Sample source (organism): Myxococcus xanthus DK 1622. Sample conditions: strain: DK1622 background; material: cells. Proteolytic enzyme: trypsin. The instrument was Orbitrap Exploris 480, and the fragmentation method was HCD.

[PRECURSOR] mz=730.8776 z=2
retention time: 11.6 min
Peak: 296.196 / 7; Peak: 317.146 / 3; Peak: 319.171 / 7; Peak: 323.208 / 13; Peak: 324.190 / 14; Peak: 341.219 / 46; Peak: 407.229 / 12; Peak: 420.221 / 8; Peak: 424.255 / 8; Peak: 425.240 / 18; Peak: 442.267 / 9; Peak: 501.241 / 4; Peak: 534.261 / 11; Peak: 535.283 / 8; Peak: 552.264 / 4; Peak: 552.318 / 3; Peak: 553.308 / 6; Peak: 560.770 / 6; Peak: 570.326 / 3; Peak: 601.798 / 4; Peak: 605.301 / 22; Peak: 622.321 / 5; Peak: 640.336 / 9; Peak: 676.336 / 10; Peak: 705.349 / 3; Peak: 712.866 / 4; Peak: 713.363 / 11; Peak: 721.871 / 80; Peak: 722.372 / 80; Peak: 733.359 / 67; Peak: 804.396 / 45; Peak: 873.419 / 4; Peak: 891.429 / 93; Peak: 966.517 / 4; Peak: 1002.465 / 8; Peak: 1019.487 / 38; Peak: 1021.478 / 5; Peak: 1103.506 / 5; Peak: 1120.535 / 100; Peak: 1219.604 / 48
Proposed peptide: QLVTQSAGAANTSGR
Confidence: near certain
PTMs: none
Chemical formula: C58H101N21O23
Calculated monoisotopic mass: 1459.7379 Da
Precursor mass error: +1.9 ppm
Bond coverage: 11 of 14
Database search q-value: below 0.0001
Fragment matches:
m/z 319.171: y3 +SGR
m/z 420.221: y4 +T
m/z 534.261: y5 +N
m/z 605.301: y6 +A
m/z 676.336: y7 +A
m/z 733.359: y8 +G
m/z 804.396: y9 +A
m/z 891.429: y10 +S
m/z 1019.487: y11 +Q
m/z 1120.535: y12 +T
m/z 560.770: y12^2
m/z 1219.604: y13 +V
m/z 341.219: b3 +QLV
m/z 442.267: b4 +T
m/z 570.326: b5 +Q
m/z 873.419: y10-H2O
m/z 1002.465: y11-NH3
m/z 501.241: y11-H2O^2
m/z 1103.506: y12-NH3
m/z 601.798: y13-NH3^2
m/z 323.208: b3-H2O
m/z 324.190: b3-NH3
m/z 424.255: b4-H2O
m/z 425.240: b4-NH3
m/z 552.318: b5-H2O
m/z 640.336: b6-NH3
m/z 721.871: parent-H2O^2
m/z 317.146: int(TQS)
m/z 722.372: parent-H2O^2 13C